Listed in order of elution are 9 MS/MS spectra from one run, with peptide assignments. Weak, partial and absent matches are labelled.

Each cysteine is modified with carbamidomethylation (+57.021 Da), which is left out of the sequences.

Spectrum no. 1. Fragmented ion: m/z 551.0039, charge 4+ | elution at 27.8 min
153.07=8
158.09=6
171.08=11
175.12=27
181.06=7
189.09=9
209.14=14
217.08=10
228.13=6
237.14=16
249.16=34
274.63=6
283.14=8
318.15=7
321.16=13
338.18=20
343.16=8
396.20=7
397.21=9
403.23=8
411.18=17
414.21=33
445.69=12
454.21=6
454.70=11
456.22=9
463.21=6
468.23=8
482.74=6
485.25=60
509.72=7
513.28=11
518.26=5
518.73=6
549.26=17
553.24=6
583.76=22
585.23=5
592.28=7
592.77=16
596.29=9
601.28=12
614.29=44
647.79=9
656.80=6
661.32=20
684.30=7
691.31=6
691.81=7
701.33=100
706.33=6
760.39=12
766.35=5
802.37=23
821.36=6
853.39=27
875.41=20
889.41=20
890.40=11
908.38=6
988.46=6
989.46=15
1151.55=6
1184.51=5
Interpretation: YIHVSSHSAN(+0.98)SQSTSEFYR
Estimated probability: 95%
Other candidates: none
Fragment matches: y1 175.12; y2 338.18; y3 485.25; y4 614.29; y5 701.33; y6 802.37; y7 889.41; b3 414.21; b4 513.28; b8^2+ 456.22; b10^2+ 549.26; b11^2+ 592.77; b12^2+ 656.80; y1-NH3 158.09; y2-NH3 321.16; y3-NH3 468.23; y4-H2O 596.29; y5-NH3 684.30; b3-H2O 396.20; b9-H2O^2+ 482.74; b11-H2O^2+ 583.76; b12-H2O^2+ 647.79; b13-H2O^2+ 691.31; a2 249.16; internal ST-H2O 171.08; internal ST 189.09; internal HV-CO 209.14; internal SE 217.08; internal HV 237.14; b13-H2O^2+ 13C 691.81

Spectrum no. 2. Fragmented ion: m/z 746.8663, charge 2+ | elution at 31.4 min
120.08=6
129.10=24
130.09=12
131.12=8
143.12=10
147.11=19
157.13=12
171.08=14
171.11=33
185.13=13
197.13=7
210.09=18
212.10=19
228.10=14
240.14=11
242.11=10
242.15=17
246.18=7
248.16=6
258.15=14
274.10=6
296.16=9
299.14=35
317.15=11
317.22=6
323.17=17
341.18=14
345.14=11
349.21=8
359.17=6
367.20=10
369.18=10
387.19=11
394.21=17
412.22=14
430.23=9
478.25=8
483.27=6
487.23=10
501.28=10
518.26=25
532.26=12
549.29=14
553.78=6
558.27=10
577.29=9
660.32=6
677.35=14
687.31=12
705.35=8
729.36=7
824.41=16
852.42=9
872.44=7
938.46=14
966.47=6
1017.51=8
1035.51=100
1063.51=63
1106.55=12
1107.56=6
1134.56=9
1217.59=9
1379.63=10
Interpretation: no confident match

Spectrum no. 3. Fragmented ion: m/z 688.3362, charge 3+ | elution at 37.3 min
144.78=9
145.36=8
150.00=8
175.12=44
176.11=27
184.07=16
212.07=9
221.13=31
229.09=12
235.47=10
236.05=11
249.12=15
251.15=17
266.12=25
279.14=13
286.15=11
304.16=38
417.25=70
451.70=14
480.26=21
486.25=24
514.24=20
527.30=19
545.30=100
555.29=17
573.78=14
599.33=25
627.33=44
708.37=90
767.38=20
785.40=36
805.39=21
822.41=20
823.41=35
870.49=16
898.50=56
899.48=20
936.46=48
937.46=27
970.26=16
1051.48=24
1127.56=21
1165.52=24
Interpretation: FTGAHITGLNN(+0.98)NNYQIER
Estimated probability: 95%
Other candidates: none
Fragment matches: y1 175.12; y2 304.16; y3 417.25; y4 545.30; y5 708.37; y6 822.41; y7 936.46; y8 1051.48; y9 1165.52; b2 249.12; b5 514.24; b6 627.33; b8 785.40; b11 1127.56; y2-H2O 286.15; y4-H2O 527.30; y6-NH3 805.39; b8-H2O 767.38; a2 221.13; a5 486.25; a6 599.33; internal NN 229.09; internal HI 251.15; internal GAH 266.12

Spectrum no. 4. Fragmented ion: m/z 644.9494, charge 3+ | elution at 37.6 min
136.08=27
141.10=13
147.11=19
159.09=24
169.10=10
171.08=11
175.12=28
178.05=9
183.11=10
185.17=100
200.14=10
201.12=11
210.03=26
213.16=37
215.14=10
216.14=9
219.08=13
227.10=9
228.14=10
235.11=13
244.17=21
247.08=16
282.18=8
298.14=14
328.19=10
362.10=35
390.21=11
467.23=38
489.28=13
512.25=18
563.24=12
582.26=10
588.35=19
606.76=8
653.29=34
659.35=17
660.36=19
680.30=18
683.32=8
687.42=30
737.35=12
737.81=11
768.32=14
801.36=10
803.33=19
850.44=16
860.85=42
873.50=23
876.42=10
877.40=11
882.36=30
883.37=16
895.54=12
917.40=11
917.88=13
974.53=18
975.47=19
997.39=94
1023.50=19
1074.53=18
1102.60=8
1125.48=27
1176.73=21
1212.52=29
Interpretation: VLDMDFSKN(+0.98)NDADYER
Estimated probability: 95%
Other candidates: VLDMDFSKNN(+0.98)DADYER, 5%
The site of the modification is ambiguous.
Fragment matches for the leading candidate: y1 175.12; y3 467.23; y4 582.26; y5 653.29; y6 768.32; y7 882.36; y8 997.39; y9 1125.48; y9^2+ 563.24; y10 1212.52; y10^2+ 606.76; y11^2+ 680.30; y12^2+ 737.81; y13^2+ 803.33; y14^2+ 860.85; y15^2+ 917.40; b2 213.16; b3 328.19; a2 185.17; internal SK 216.14; internal DM-CO 219.08; internal FS 235.11; internal DM 247.08; internal DMD 362.10; immonium Y 136.08

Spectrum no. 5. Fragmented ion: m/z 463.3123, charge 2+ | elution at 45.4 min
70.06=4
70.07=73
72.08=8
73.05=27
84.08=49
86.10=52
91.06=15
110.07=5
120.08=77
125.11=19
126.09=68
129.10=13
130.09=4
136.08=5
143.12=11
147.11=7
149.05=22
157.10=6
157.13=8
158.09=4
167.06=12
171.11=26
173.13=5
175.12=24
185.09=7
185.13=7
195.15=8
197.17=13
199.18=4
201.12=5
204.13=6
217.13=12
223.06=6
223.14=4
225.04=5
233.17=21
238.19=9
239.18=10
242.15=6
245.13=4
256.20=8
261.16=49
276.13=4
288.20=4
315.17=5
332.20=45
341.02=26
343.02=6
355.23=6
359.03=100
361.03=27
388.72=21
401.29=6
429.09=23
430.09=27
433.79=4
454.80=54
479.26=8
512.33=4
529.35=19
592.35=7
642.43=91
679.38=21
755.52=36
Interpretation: (+42.01)-KILQLLR
Estimated probability: 90%
Other candidates: none
Fragment matches: y1 175.12; y2 288.20; y3 401.29; y4 529.35; y5 642.43; y6 755.52; b1 171.11; y1-NH3 158.09; y4-NH3 512.33; a1 143.12; a2 256.20; p-NH3^2+ 454.80; internal ILQ 355.23; immonium K-NH3 84.08; immonium L/I 86.10

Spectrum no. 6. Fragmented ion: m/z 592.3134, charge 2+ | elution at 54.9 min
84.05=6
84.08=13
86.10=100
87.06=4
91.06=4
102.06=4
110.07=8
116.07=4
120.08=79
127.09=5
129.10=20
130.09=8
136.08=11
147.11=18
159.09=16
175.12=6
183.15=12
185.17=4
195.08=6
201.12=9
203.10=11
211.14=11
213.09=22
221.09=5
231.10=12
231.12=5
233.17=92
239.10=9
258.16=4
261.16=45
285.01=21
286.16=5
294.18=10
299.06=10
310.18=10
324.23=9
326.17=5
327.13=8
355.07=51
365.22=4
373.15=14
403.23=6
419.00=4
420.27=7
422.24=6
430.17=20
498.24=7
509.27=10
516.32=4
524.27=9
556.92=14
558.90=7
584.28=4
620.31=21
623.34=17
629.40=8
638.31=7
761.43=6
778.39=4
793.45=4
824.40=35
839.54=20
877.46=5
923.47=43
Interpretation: FIVWT(+27.99)SGAFK
Estimated probability: 80%
Other candidates: FIVWTS(+27.99)GAFK, 10%
The site of the modification is ambiguous.
Fragment matches for the leading candidate: y1 147.11; y2 294.18; y3 365.22; y4 422.24; y5 509.27; y6 638.31; y7 824.40; y8 923.47; b2 261.16; y1-H2O 129.10; y1-NH3 130.09; y6-H2O 620.31; a2 233.17; internal VW-CO 258.16; internal VW 286.16; immonium K-NH3 84.08; immonium L/I 86.10; immonium F 120.08; immonium W 159.09

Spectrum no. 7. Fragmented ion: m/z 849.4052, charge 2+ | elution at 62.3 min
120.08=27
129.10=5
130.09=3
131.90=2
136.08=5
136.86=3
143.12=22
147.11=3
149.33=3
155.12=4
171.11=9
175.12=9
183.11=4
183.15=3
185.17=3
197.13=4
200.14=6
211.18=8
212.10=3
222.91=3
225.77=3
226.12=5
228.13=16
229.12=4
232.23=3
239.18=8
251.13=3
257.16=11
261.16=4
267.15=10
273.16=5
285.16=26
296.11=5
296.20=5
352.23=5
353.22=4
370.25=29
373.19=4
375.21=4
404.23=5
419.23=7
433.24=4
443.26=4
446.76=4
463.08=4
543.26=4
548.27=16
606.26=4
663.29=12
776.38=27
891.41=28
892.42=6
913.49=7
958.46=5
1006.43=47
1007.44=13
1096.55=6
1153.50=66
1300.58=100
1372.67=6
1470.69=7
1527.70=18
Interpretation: GIGGIFFDDLDETE(+14.02)R
Estimated probability: 85%
Other candidates: none
Fragment matches: y1 175.12; y3 419.23; y4 548.27; y5 663.29; y6 776.38; y7 891.41; y8 1006.43; y9 1153.50; y10 1300.58; y12 1470.69; y13 1527.70; b2 171.11; b3 228.13; b4 285.16; b4-H2O 267.15; a2 143.12; a3 200.14; a4 257.16; internal DL 229.12; internal IF 261.16; internal GGIF 375.21; immonium F 120.08

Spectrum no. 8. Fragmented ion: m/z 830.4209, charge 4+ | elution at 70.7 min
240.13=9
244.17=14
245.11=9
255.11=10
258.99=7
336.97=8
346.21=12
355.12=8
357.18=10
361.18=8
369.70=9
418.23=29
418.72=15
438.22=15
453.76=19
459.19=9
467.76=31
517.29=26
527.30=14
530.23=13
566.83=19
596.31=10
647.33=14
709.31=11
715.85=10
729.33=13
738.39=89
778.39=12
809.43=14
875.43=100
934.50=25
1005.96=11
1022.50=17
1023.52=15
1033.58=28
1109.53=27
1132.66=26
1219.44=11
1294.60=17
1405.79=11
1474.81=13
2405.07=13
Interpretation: AAIRDPNPVVVLENELMYGQSFPMSE(+14.02)AAQK
Estimated probability: 85%
Other candidates: none
Fragment matches: y3 346.21; y6 647.33; y7 778.39; y8 875.43; y8^2+ 438.22; y9 1022.50; y10 1109.53; y12 1294.60; y13^2+ 729.33; b5 527.30; b7 738.39; b7^2+ 369.70; b8^2+ 418.23; b9 934.50; b9^2+ 467.76; b10 1033.58; b10^2+ 517.29; b11 1132.66; b11^2+ 566.83; b15^2+ 809.43; b7-NH3^2+ 361.18; internal LEN 357.18; internal PMSE(+14.02) 459.19; internal PMSE(+14.02)A 530.23

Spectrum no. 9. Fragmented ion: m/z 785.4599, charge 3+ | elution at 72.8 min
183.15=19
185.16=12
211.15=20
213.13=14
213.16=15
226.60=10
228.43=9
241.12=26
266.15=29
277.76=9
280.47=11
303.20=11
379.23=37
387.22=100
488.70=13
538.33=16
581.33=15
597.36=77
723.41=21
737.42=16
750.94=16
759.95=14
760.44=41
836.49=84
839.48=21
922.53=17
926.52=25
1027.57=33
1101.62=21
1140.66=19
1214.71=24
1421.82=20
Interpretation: VLGQDPLIPPALLTSEIPLPE(+14.02)K
Estimated probability: 85%
Other candidates: none
Fragment matches: y3 387.22; y5 597.36; y7 839.48; y8 926.52; y9 1027.57; y10 1140.66; y13 1421.82; y14^2+ 759.95; b2 213.16; b7 723.41; b8 836.49; b11 1101.62; b12 1214.71; y14-H2O^2+ 750.94; a2 185.16; internal PL-CO 183.15; internal PL 211.15; internal PE(+14.02)-CO 213.13; internal PE(+14.02) 241.12; internal PPA 266.15; internal IPPA 379.23

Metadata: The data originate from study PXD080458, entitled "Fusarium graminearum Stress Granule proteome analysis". The material is from Fusarium graminearum. Sample details: extract: stress granule-enriched fraction. Enzymatic digestion was performed using trypsin. Tandem mass spectra were obtained on Q Exactive.